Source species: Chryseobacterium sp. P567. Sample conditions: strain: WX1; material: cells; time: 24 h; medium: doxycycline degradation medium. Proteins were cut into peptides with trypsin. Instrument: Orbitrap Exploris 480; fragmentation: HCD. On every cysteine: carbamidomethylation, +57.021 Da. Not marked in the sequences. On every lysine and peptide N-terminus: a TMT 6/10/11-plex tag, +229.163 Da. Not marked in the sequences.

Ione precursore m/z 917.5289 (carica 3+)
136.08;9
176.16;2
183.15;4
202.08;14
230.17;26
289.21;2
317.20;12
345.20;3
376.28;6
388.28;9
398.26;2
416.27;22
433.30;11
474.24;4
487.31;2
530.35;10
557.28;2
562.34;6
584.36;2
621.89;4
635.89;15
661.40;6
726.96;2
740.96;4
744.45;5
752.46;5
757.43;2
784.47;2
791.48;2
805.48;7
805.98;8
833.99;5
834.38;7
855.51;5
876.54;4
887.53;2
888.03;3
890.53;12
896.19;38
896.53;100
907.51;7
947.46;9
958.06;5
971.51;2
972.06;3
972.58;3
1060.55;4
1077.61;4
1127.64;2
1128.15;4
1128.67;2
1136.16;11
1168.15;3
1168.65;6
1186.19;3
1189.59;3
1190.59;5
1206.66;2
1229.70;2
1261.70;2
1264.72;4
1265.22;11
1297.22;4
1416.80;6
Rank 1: SVP[Oxidation]AALEKPLEGIYM[Oxidation]VEGK [0.40]
Precursor neutral mass: 2749.565 Da
Ion assignments: 896.53 -> p-CH4SO 3+ isotope | 896.19 -> p-CH4SO 3+ | 230.17 -> cleaved tag | 416.27 -> b2 | 635.89 -> b8 2+ | 317.20 -> b1 | 890.53 -> b13 2+ | 1136.16 -> y17-CH4SO 2+ | 433.30 -> y2 | 136.08 -> Y immonium | 388.28 -> a2 | 805.98 -> b11 2+ isotope | 907.51 -> y6-CH4SO | 805.48 -> b11 2+ | 1168.65 -> y17 2+ isotope | 376.28 -> y1 | 562.34 -> y3 | 1416.80 -> y11-CH4SO | 661.40 -> y4 | 833.99 -> b12 2+ | 855.51 -> int(P[Oxidation]AALEK) | 744.45 -> y5-CH4SO | 1077.61 -> y8-CH4SO | 740.96 -> b10 2+ | 1168.15 -> y17 2+ | 972.06 -> b14 2+ | 584.36 -> int(EKP) | 1206.66 -> y9-CH4SO | 971.51 -> y6 | 784.47 -> b6 | 398.26 -> b2-H2O | 289.21 -> a1